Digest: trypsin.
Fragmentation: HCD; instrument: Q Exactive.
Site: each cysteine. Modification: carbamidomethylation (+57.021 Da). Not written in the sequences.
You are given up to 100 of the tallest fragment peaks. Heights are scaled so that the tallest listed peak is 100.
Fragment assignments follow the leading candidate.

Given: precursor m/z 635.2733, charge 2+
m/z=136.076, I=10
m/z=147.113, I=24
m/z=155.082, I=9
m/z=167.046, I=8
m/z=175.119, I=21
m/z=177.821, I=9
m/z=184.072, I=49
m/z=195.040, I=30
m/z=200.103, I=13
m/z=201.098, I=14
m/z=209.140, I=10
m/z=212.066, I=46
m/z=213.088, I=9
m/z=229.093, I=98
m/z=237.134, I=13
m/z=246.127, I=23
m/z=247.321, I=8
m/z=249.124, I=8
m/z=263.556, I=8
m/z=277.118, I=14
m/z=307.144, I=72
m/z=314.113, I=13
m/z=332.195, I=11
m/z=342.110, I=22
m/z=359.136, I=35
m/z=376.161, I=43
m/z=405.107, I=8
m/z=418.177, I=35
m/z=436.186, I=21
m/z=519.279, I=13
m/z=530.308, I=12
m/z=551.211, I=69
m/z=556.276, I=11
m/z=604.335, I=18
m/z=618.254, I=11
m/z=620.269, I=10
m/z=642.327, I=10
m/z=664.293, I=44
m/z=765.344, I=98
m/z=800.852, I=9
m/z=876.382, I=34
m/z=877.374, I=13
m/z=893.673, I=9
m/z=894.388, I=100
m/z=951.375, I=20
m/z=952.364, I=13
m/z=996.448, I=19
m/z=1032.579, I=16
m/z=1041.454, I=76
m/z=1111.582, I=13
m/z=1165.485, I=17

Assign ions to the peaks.
147.113: y1 +K
307.144: y2 +C
436.186: y3 +E
551.211: y4 +D
664.293: y5 +L
765.344: y6 +T
894.388: y7 +E
1041.454: y8 +F
229.093: b2 +NN
376.161: b3 +F
418.177: y3-H2O
876.382: y7-H2O
212.066: b2-NH3
359.136: b3-NH3
201.098: a2
249.124: internal-FE-CO
277.118: internal-FE
405.107: internal-DEC

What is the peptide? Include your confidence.
NNFETLDECK
Match probability: 0.99